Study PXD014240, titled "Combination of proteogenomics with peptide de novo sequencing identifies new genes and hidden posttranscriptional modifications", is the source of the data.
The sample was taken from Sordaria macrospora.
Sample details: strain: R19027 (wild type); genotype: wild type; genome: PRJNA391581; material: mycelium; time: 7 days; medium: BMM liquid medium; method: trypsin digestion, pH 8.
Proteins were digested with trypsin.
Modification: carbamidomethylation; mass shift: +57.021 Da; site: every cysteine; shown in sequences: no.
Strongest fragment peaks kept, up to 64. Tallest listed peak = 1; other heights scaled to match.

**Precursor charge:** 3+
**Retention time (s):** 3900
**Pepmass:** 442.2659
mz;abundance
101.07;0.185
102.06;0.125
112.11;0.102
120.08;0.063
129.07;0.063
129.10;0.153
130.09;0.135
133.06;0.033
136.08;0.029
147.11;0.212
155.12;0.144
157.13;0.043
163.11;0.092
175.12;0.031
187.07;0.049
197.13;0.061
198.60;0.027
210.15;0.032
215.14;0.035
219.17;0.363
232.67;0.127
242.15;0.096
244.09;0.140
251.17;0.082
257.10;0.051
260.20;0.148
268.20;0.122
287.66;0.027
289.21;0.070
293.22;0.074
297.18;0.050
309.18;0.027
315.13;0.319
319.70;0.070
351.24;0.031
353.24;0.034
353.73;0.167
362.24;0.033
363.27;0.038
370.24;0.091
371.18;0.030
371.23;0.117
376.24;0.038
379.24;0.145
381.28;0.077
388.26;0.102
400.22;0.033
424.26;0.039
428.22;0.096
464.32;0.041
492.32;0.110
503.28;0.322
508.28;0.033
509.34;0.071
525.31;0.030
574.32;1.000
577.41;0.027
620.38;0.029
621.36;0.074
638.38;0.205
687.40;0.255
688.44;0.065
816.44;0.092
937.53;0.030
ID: [Delta:H(2)C(2)]-IKIQELADQIK [0.85]
Calculated monoisotopic mass: 1323.7762 Da
Precursor error: -0.2 ppm
Share of listed intensity explained: 66%
Backbone bonds with an ion: 9 of 10
Source protein: 5-oxoprolinase (SMACR_03136, A0A8S8ZXX1)
Position in protein: 456-466
Measured neutral mass: 1323.776 Da
Annotated peaks:
102.06 → imm. E
112.11 → a1
129.10 → y1-H2O
130.09 → y1-NH3
147.11 → y1
187.07 → int(AD)
242.15 → int(IQ)
244.09 → int(DQ)
251.17 → b2-NH3
260.20 → y2
268.20 → b2
287.66 → y5 2+
315.13 → int(ADQ)
319.70 → b5 2+
363.27 → b3-H2O
370.24 → y3-H2O
371.23 → y3-NH3
376.24 → b6 2+
381.28 → b3
388.26 → y3
428.22 → int(LADQ)
492.32 → b4-NH3
503.28 → y4
509.34 → b4
574.32 → y5
620.38 → b5-H2O
621.36 → b5-NH3
638.38 → b5
687.40 → y6
816.44 → y7
937.53 → b8